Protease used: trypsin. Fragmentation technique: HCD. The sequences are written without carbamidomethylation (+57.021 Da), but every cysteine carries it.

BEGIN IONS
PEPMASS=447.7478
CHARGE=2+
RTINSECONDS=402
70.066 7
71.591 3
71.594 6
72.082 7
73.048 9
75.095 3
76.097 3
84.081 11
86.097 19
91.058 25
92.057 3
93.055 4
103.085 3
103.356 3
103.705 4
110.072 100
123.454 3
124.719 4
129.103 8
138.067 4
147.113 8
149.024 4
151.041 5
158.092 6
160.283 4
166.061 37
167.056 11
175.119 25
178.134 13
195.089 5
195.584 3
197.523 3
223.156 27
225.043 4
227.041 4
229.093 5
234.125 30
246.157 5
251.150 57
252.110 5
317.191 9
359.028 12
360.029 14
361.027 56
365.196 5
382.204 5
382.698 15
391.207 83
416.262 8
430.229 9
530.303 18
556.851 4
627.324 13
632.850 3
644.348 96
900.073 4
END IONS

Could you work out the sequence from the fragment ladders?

Precursor (2+) at m/z 447.7478: neutral mass 893.481 Da.

The y ladder begins at 19.018 (water plus a proton) and is read from the C-terminus:
y1 175.119: +156.101 = R
y2 246.157: +71.038 = A
y3 317.191: +71.034 = A
y4 416.262: +99.071 = V
y5 530.303: +114.041 = N
y6 644.348: +114.045 = N
Gap between the last y ion and the whole peptide (MH+): 250.14 = possibly H + L/I (order not shown)

Reading from the N-terminal end, the b series starts at a proton (1.007):
b2 251.150: +250.143 = possibly H + L/I (order not shown)
b3 365.196: +114.046 = N

Sequence with mass gaps: [250.143 Da]NNVAAR.

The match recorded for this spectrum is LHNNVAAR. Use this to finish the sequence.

Gap 250.143 -> LH (250.143)
The whole peptide comes to 893.483 Da, against 893.481 measured.

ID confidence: 90%
Annotation: 72.08 is imm. V, 86.10 is imm. L/I, 110.07 is imm. H, 158.09 is y1-NH3+, 175.12 is y1+, 223.16 is a2+, 229.09 is internal NN, 246.16 is y2+, 251.15 is b2+, 252.11 is internal HN, 317.19 is y3+, 365.20 is b3+, 382.70 is y7-NH3++, 391.21 is y7++, 416.26 is y4+, 530.30 is y5+, 627.32 is y6-NH3+, 644.35 is y6+